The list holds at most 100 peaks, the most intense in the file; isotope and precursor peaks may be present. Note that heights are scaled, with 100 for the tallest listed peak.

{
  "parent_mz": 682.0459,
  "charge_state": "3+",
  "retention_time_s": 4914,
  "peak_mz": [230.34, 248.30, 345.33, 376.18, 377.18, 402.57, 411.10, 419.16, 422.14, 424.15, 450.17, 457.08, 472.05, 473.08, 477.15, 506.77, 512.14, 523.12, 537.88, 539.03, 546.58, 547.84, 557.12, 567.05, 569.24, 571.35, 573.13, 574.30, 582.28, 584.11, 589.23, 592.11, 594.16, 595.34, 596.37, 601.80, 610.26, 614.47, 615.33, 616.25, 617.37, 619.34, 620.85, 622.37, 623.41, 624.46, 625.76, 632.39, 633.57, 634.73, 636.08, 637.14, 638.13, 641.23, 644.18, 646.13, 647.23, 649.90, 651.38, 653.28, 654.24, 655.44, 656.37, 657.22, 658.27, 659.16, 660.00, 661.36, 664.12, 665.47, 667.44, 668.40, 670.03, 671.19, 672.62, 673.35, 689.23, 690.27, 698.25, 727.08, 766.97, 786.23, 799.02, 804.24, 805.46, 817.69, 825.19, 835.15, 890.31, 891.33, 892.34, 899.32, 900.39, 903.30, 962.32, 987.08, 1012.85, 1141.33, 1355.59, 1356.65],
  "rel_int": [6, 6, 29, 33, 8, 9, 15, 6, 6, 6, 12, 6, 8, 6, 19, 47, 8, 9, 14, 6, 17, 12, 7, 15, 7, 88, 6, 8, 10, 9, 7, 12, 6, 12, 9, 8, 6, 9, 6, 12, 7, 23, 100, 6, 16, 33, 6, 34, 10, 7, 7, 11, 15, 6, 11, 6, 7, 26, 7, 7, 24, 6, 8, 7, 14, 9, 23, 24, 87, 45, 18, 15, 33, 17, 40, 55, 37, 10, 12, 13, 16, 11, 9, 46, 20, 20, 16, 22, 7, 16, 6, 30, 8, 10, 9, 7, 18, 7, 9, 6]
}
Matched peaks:
ion	m/z
y1+	376.18
y2+	477.15
y3+	592.11
y4+	689.23
y5+	804.24
y5++	402.57
y6+	903.30
y8++	573.13
b5+	786.23
b6+	899.32
b7++	506.77
b8++	571.35
b9++	620.85
b10+	1355.59
b11++	727.08
y3-H2O+	574.30
y1+ 13C	377.18
y4+ 13C	690.27
b6+ 13C	900.39
b10+ 13C	1356.65
Proposed peptides:
- [TMT6plex]-ALDQEIIEVDPDTK[TMT6plex] | high
Error: +0.8 ppm | Explained intensity: 31% | Bonds covered: 9 of 13 | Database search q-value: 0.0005 | From protein: Small ribosomal subunit protein eS17 (RPS17, P08708) | Residues: 90-103 | Taxon: Homo sapiens | Observed mass: 2043.116 Da | Specificity: one end was not made by the enzyme | Order not shown by the fragments: A1-E5

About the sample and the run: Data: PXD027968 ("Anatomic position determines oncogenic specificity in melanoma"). This sample is of Homo sapiens origin. Conditions of this sample: strain: WM3918; material: melanoma cells; genotype: CRKL overexpression; extract: anti-V5 immunoprecipitation; multiplexed groups: V5-tagged CRKL bait (6 replicates) and untagged CRKL control (5 replicates). The digest was prepared with trypsin. Mass spectrometer: Orbitrap Fusion Lumos. Fragmentation method: CID. Expect fragment mass errors of up to 0.5 m/z.